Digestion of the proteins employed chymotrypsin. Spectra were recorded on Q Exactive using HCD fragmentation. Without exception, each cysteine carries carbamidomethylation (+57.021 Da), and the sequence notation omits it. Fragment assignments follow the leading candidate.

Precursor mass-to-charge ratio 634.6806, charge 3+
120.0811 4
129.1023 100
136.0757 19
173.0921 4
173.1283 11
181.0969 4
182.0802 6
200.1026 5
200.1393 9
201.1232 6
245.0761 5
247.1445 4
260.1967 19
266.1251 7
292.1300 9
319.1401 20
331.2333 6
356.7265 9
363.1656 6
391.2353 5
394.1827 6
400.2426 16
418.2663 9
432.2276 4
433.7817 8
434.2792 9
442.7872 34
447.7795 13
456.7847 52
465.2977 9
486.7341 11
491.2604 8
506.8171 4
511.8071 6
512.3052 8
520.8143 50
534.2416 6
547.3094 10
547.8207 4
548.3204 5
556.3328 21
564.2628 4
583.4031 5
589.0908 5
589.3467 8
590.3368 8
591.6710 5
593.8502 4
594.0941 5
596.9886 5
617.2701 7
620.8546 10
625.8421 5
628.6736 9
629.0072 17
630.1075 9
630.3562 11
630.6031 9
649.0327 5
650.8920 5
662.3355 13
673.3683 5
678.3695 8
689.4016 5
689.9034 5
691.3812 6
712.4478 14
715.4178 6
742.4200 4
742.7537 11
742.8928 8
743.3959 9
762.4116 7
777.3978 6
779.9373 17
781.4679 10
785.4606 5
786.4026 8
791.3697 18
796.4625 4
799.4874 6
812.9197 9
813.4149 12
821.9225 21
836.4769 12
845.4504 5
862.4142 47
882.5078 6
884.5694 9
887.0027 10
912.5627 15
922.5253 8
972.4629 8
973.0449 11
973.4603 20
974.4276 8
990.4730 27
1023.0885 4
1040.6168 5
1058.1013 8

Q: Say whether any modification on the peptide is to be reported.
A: No modifications to list.

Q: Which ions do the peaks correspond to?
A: 260.1967 -> y2, 331.2333 -> y3, 418.2663 -> y4, 547.3094 -> y5, 662.3355 -> y6, 862.4142 -> y8, 990.4730 -> y9, 583.4031 -> b5, 712.4478 -> b6, 356.7265 -> b6++, 400.2426 -> b7++, 912.5627 -> b8, 456.7847 -> b8++, 1040.6168 -> b9, 520.8143 -> b9++, 556.3328 -> b10++, 620.8546 -> b11++, 678.3695 -> b12++, 742.8928 -> b13++, 786.4026 -> b14++, 821.9225 -> b15++, 201.1232 -> y4-NH3++, 972.4629 -> y9-H2O, 486.7341 -> y9-H2O++, 781.4679 -> b7-H2O, 391.2353 -> b7-H2O++, 447.7795 -> b8-H2O++, 511.8071 -> b9-H2O++, 512.3052 -> b9-NH3++, 547.8207 -> b10-NH3++, 777.3978 -> b14-H2O++, 812.9197 -> b15-H2O++, 813.4149 -> b15-NH3++, 884.5694 -> a8, 628.6736 -> p-H2O+++, 629.0072 -> p-NH3+++, 200.1026 -> internal QA, 200.1393 -> internal KA, 245.0761 -> internal ED, 548.3204 -> b10-NH3++ 13C, 743.3959 -> b13++ 13C

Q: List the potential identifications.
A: KRKAVESIQAEDESAKL, 0.99

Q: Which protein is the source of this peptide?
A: E3 ubiquitin-protein transferase MAEA (MAEA, Q7L5Y9), residues 82 to 98.

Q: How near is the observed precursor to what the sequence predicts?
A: Calculated m/z 634.6812 implies an error of -1.0 ppm.